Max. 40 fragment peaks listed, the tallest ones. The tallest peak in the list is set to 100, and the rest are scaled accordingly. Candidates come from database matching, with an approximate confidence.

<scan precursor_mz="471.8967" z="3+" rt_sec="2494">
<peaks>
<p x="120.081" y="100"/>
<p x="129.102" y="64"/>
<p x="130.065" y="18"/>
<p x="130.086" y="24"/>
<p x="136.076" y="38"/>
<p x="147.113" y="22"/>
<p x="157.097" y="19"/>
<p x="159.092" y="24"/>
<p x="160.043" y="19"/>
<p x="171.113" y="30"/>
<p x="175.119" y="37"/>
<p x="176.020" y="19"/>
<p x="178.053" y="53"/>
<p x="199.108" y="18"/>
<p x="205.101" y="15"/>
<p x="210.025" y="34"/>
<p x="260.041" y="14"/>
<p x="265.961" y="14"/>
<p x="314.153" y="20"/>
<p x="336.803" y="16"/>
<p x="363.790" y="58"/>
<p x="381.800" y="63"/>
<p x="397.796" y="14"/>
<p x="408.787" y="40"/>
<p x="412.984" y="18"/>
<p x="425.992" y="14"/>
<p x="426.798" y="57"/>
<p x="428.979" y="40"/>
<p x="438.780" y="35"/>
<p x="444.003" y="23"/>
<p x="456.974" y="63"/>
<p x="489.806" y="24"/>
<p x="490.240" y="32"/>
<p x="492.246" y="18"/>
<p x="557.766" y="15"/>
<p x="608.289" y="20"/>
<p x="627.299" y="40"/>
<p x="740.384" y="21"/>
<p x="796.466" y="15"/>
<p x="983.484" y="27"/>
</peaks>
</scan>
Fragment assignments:
mz,ion
159.092,immonium W
171.113,a(2)
175.119,y(1)
199.108,b(2)
314.153,y(4)^2
490.240,y(3)
492.246,y(7)^2
557.766,y(8)^2
608.289,y(9)^2
627.299,y(4)
740.384,y(5)
983.484,y(7)
Rank 1: TPTMGWLHWER (99%)
Mods: none | Chemical formula: C65H92N18O16S | Mass error: +1.6 ppm | Backbone bonds with an ion: 7 of 10 | Source protein: Alpha-galactosidase A (GLA, P06280) | Position in protein: 39-49 | Order not fixed by the main ion series: T1-P2, G5-W6, W9-E10

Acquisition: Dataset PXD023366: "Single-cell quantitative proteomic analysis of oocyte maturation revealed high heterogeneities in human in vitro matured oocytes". The biological material was derived from Homo sapiens. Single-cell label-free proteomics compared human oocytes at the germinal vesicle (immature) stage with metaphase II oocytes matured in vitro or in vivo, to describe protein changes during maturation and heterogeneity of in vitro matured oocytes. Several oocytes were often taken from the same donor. Conditions of this sample: material: oocyte (single cell); time: metaphase II; treatment: in vitro maturation. Digested with trypsin. How were the spectra acquired? On Q Exactive HF, using HCD.